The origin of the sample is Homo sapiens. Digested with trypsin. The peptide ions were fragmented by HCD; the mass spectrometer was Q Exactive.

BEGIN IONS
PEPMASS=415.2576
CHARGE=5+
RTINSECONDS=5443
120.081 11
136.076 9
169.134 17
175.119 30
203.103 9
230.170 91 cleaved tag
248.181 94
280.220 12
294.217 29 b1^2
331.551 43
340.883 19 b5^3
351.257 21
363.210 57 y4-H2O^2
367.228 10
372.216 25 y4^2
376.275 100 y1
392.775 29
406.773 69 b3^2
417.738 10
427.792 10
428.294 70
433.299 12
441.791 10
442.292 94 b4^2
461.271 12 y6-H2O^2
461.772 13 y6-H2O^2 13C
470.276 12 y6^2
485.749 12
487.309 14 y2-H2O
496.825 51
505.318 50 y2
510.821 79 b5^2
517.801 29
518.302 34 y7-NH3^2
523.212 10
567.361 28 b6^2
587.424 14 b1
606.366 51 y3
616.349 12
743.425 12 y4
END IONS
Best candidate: (+229.16)-K(+229.16)PQAHLPVHTEK(+229.16) (confidence 0.99)
Elemental formula: C86[13C]12H161N22[15N]3O23
Precursor mass error: +0.3 ppm
Protein match: Trafficking protein particle complex subunit 8 (TRAPPC8, Q9Y2L5)
Neutral mass: 2071.252 Da